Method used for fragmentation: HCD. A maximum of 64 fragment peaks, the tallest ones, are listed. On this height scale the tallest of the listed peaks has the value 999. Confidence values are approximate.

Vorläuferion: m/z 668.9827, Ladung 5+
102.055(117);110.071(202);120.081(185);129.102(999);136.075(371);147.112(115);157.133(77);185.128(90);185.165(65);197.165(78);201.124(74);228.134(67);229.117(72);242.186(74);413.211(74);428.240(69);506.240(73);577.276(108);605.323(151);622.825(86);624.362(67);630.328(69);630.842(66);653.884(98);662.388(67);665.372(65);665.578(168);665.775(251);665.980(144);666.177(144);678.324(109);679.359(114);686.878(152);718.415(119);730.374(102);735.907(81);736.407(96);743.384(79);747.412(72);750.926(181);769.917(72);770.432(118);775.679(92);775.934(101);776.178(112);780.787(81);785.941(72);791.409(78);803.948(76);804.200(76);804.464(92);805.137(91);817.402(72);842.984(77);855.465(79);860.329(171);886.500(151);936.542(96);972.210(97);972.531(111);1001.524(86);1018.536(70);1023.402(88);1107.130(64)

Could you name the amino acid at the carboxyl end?
Lysine, symbol K.

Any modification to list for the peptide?
None to report.

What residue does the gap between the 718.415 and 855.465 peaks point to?
A residue mass of 137.059, that of histidine (H), matches the observed gap of 137.050.

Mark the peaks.
  147.112 y1
  605.323 y5
  718.415 y6
  855.465 y7
  428.240 y7(2+)
  1018.536 y8
  686.878 y11(2+)
  750.926 y12(2+)
  842.984 y14(2+)
  886.500 y15(2+)
  624.362 y16(3+)
  780.787 y20(3+)
  804.464 y21(3+)
  972.210 y26(3+)
  242.186 b2
  730.374 b7
  817.402 b8
  1001.524 b10
  622.825 b12(2+)
  679.359 b13(2+)
  735.907 b14(2+)
  129.102 y1-H2O
  665.372 prec-H2O(5+)
  665.578 prec-NH3(5+)
  110.071 immonium H
  136.075 immonium Y
  665.775 prec-NH3(5+) iso1
  665.980 prec-NH3(5+) iso2
  666.177 prec-NH3(5+) iso3
  736.407 b14(2+) iso1

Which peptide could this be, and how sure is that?
- KINASTDSLAKDLIVSALKLIQYHLTQQTK, probability 0.99

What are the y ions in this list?
y1, y5, y6, y7, y8, y11, y12, y14, y15, y16, y20, y21 and y26.

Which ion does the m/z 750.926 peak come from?
Ion y12(2+) is the peak at m/z 750.926: the last 12 residues (KLIQYHLTQQTK), charge 2+.